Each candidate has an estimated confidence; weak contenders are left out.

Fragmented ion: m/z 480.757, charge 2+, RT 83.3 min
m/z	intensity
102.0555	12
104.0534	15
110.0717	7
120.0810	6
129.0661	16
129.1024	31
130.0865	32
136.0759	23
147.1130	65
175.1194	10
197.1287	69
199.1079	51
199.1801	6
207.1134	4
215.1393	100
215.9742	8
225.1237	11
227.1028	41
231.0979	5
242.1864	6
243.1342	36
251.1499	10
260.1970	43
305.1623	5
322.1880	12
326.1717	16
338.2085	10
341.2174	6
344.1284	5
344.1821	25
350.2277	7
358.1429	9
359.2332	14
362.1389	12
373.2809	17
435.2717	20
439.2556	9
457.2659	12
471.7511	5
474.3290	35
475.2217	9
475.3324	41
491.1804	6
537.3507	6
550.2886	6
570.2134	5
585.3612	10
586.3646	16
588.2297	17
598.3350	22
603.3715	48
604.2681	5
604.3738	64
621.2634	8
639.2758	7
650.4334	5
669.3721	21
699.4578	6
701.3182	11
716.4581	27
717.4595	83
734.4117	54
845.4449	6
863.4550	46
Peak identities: 147.11 = y1 +K; 260.20 = y2 +L; 373.28 = y3 +I; 603.37 = y5 +TE; 734.41 = y6 +M; 863.46 = y7 +E; 227.10 = b2 +PE; 358.14 = b3 +M; 588.23 = b5 +TE; 701.32 = b6 +I; 129.10 = y1-H2O; 130.09 = y1-NH3; 242.19 = y2-H2O; 585.36 = y5-H2O; 845.44 = y7-H2O; 199.11 = a2; 471.75 = p-H2O++; 326.17 = internal TEI-H2O; 344.13 = internal EMT-H2O; 344.18 = internal TEI; 362.14 = internal EMT; 457.27 = internal TEIL; 475.22 = internal MTEI; 491.18 = internal EMTE; 102.06 = imm(E); 104.05 = imm(M)
Best match: PEMTEILK
Est. probability: 0.98
Mods: none; Formula: C42H73N9O14S; Calculated monoisotopic mass: 959.4998 Da; Explained intensity: 45%; Bond coverage: 6 of 7; Organism: Mus musculus; Neutral mass: 959.499 Da; Peptide ends: one end was not made by the enzyme; Order not fixed by the main ion series: T4-E5

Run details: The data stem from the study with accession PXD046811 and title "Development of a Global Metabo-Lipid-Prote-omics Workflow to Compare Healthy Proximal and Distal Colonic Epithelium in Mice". Biological source: Mus musculus. Sample conditions: genotype: wild type; health: healthy. The peptides result from digestion with trypsin. For these measurements the instrument was Q Exactive HF-X and fragmentation was done by HCD.